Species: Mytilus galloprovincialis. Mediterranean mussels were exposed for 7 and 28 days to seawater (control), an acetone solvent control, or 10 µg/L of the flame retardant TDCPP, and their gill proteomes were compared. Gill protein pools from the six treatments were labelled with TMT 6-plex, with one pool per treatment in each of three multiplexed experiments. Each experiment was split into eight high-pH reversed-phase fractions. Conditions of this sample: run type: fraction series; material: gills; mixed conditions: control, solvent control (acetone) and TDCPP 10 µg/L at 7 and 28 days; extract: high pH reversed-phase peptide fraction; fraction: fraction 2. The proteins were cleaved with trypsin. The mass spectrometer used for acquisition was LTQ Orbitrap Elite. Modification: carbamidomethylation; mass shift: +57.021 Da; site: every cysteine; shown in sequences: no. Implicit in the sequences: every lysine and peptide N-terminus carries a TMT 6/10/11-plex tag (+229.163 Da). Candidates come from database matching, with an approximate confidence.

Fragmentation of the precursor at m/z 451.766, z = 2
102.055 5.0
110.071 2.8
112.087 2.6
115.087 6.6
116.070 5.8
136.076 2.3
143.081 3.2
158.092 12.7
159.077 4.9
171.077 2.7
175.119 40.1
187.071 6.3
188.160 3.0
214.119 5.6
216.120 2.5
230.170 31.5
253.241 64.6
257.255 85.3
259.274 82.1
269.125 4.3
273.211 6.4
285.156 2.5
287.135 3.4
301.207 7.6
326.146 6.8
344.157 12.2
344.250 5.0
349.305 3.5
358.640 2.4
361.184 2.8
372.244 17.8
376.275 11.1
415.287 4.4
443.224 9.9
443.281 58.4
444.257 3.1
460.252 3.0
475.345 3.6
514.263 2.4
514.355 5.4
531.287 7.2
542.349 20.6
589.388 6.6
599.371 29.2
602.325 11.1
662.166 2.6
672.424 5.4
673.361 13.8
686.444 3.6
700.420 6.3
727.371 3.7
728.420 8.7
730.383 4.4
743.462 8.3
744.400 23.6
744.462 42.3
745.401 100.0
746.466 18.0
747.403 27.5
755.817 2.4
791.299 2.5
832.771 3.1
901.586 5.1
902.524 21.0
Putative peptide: AAAVGER (99%)
Mods: only the fixed ones
Elemental formula: C35[13C]4H68N11[15N]O12
Monoisotopic mass: 901.5184 Da
Explained intensity: 36%
Bond coverage: 6 of 6
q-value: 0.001
From protein: Beta-hexosaminidase (MGAL_10B046843, A0A8B6FAD1)
Protein positions: 492-498
Neutral mass: 901.517 Da
Interpreted peaks:
| m/z | ion |
|---|---|
| 102.055 | E immonium |
| 112.087 | R-NH3 immonium |
| 158.092 | y1-NH3 |
| 175.119 | y1 |
| 230.170 | cleaved tag |
| 273.211 | a1 |
| 287.135 | y2-NH3 |
| 301.207 | b1 |
| 344.157 | y3-NH3 |
| 344.250 | a2 |
| 361.184 | y3 |
| 372.244 | b2 |
| 415.287 | a3 |
| 443.224 | y4-NH3 |
| 443.281 | b3 |
| 460.252 | y4 |
| 514.263 | y5-NH3 |
| 514.355 | a4 |
| 531.287 | y5 |
| 542.349 | b4 |
| 599.371 | b5 |
| 602.325 | y6 |
| 700.420 | a6 |
| 728.420 | b6 |
| 902.524 | prec |